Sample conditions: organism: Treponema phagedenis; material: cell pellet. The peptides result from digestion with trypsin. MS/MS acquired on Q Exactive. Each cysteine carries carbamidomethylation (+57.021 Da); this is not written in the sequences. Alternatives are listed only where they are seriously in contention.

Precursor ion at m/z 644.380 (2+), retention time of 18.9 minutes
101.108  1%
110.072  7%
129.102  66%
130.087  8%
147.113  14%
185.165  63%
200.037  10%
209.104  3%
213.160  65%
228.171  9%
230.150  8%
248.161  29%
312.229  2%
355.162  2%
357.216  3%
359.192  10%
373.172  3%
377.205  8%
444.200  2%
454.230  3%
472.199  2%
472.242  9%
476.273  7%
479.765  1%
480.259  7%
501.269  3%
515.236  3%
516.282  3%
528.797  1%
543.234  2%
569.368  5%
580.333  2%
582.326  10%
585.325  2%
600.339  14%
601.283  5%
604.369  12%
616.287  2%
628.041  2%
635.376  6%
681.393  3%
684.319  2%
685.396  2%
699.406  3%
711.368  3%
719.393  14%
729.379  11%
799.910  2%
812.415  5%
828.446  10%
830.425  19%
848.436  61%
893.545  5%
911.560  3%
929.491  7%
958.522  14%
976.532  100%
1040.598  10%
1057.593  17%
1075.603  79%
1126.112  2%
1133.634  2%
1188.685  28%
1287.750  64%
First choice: VLVKEDKVETK - secure, 99%
Mods: none; Cleavages seen: 10 of 10; Observed mass: 1286.745 Da
Peak identities:
101.108: Imm-K
129.102: y_1-H2O
130.087: y_1-NH3
147.113: y_1
185.165: a_2
213.160: b_2
228.171: internal-VK
230.150: y_2-H2O
248.161: y_2
312.229: b_3
355.162: internal-KED-H2O
357.216: internal-VKE
359.192: y_3-H2O
373.172: internal-KED
377.205: y_3
472.242: internal-VKED
476.273: y_4
479.765: y_8-H2O++
480.259: y_8-NH3++
501.269: internal-KEDK
569.368: b_5
604.369: y_5
635.376: prec-H2O++
719.393: y_6
830.425: y_7-H2O
848.436: y_7
893.545: b_8-H2O
911.560: b_8
958.522: y_8-H2O
976.532: y_8
1040.598: b_9
1057.593: y_9-H2O
1075.603: y_9
1188.685: y_10
1287.750: prec